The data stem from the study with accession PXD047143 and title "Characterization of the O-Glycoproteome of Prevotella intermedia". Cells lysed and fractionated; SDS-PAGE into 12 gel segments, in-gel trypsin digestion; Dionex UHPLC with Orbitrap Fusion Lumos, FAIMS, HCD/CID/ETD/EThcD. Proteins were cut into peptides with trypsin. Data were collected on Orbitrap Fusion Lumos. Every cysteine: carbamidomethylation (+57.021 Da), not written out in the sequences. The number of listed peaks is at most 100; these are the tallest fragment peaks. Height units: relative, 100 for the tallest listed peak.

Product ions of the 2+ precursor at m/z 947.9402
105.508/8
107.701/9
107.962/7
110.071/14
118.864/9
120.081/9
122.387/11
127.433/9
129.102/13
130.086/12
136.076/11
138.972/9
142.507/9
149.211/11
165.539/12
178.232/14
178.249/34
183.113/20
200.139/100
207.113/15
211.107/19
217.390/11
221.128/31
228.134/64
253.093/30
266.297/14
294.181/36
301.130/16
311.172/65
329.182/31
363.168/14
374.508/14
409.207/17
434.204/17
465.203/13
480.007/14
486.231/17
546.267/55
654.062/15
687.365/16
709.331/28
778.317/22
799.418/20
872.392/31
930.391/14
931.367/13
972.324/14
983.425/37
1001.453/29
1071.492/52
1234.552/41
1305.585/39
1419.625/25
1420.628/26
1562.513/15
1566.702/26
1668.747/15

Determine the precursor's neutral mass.
Computed: 1893.866 Da. Method: (m/z − 1.00728) × 2.

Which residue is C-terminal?
Residue: lysine (K).

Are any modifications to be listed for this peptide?
No reportable modification.

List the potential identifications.
NLTFNAYAQYYHDFK (high)

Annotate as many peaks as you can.
110.071 imm. H, 120.081 imm. F, 129.102 y_1-18, 130.086 y_1-17, 136.076 imm. Y, 200.139 a_2, 211.107 b_2-17, 228.134 b_2, 253.093 internal HD, 294.181 y_2, 301.130 internal YH, 311.172 b_3-18, 329.182 b_3, 363.168 internal TFN, 409.207 y_3, 434.204 internal TFNA, 546.267 y_4, 709.331 y_5, 872.392 y_6, 983.425 y_7-17, 1071.492 y_8, 1234.552 y_9, 1305.585 y_10, 1419.625 y_11, 1420.628 y_11 M+1, 1566.702 y_12

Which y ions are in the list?
y2, y3, y4, y5, y6, y8, y9, y10, y11 and y12.

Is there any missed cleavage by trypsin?
No site was missed.

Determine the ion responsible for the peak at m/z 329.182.
The peak at m/z 329.182 belongs to b_3, i.e. the first 3 residues (NLT), charge 1+.